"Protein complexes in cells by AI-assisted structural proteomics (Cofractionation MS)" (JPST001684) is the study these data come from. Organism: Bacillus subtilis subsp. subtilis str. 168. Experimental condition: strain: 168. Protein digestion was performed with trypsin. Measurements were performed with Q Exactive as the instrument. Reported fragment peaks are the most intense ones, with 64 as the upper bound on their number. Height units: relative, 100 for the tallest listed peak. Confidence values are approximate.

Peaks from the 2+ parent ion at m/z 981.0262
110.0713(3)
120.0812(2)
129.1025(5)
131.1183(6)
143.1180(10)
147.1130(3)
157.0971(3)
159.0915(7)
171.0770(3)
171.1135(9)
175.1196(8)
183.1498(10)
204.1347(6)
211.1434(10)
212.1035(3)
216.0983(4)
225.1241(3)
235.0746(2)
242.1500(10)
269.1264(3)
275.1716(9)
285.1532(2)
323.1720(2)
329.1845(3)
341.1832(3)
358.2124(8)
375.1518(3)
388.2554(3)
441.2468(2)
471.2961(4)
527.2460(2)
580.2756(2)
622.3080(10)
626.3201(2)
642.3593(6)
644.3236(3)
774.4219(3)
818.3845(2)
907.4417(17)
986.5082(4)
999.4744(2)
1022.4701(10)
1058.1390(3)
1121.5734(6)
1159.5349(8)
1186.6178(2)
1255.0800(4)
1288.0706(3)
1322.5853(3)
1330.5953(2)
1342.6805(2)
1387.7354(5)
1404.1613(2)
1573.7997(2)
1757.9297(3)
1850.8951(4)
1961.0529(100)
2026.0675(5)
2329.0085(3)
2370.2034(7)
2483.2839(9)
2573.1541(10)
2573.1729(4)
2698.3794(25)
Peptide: ALFGVDRLDTGEIWIAGK, 90%
Elemental formula: C90H141N23O26
Mass error: -2.0 ppm
Matched intensity: 34%
Observed mass: 1960.038 Da
Order not shown by the fragments: A1-I13
Peak annotations:
120.0812,immonium F
129.1025,y1-18
147.1130,y1
159.0915,immonium W
204.1347,y2
275.1716,y3
388.2554,y4
1387.7354,b13
1573.7997,b14
1757.9297,b16
1961.0529,precursor